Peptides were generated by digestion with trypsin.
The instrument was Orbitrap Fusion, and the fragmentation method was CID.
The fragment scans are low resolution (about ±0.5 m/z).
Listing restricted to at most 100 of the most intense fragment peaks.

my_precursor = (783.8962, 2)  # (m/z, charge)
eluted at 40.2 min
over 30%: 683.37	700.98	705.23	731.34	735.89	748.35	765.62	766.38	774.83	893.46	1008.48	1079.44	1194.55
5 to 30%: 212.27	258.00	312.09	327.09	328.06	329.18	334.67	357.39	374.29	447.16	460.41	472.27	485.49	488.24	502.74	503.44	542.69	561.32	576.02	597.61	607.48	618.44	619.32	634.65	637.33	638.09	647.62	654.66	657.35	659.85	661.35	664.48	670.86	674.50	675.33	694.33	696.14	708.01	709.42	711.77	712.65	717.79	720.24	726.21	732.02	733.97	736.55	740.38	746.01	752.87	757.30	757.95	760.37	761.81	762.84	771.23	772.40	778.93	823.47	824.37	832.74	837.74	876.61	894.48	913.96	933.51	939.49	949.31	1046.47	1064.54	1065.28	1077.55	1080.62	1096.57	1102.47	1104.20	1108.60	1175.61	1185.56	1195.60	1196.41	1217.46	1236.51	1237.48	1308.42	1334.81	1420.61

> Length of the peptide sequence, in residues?
Number of residues: 14.

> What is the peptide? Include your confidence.
TGTLDADQFDEKVK, 0.99

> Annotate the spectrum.
374.29 [y3 +KVK]; 503.44 [y4 +E]; 618.44 [y5 +D]; 765.62 [y6 +F]; 893.46 [y7 +Q]; 1008.48 [y8 +D]; 1079.44 [y9 +A]; 1194.55 [y10 +D]; 705.23 [y12^2+ +TL]; 488.24 [b5]; 949.31 [b9]; 1064.54 [b10 +D]; 1420.61 [b13 +EKV]; 748.35 [y6-17]; 1046.47 [b10-18]; 774.83 [prec-18^2+]; 894.48 [y7 13C]; 1080.62 [y9 13C]; 1195.60 [y10 13C]